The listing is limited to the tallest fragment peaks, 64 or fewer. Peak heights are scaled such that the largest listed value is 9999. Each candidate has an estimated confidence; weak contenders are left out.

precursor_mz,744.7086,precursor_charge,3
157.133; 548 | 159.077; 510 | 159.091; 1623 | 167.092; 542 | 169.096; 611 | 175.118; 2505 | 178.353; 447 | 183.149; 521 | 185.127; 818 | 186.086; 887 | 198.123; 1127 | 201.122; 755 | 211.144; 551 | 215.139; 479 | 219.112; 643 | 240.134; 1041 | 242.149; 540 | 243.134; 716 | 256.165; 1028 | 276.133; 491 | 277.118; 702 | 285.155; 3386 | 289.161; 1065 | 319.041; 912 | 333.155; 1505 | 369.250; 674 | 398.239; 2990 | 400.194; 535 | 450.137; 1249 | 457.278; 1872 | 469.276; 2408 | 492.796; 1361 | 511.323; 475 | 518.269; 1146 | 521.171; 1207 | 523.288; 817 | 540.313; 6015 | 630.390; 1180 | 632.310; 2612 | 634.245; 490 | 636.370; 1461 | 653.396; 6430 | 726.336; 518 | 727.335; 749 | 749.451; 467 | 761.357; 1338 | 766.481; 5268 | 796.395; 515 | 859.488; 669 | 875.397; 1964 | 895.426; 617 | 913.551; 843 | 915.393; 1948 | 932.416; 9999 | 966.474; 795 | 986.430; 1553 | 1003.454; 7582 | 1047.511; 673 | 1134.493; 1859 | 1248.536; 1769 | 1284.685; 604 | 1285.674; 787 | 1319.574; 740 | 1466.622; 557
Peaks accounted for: 932.416 -> y8; 1003.454 -> y9; 653.396 -> b6; 540.313 -> b5; 766.481 -> b7; 285.155 -> b2; 398.239 -> b3; 632.310 -> y5; 175.118 -> y1; 469.276 -> b4; 875.397 -> y7; 915.393 -> y8-NH3; 1134.493 -> y10; 1248.536 -> y11; 986.430 -> y9-NH3; 333.155 -> int. FAN; 636.370 -> b6-NH3; 761.357 -> y6; 518.269 -> y4; 289.161 -> y2; 256.165 -> int. LAA; 186.086 -> int. AN; 913.551 -> b8; 185.127 -> int. LA; 523.288 -> b5-NH3; 1319.574 -> y12; 369.250 -> int. LAAL; 219.112 -> int. FA; 157.133 -> int. LA-CO; 400.194 -> y3-NH3; 749.451 -> b7-NH3
Putative peptide: (cam)-LNLAALIFANMAGNENTQNR - leaning
Neutral mass: 2231.104 Da

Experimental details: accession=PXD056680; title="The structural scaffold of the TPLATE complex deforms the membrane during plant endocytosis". The sample material stems from Arabidopsis thaliana. Purified TPLATE complex crosslinked with DSSO in solution, reduced, alkylated, Trypsin/LysC digested; nanoLC on 50 cm μPAC C18 column, Orbitrap Fusion Lumos data-dependent acquisition with stepped HCD. The digesting enzyme was trypsin.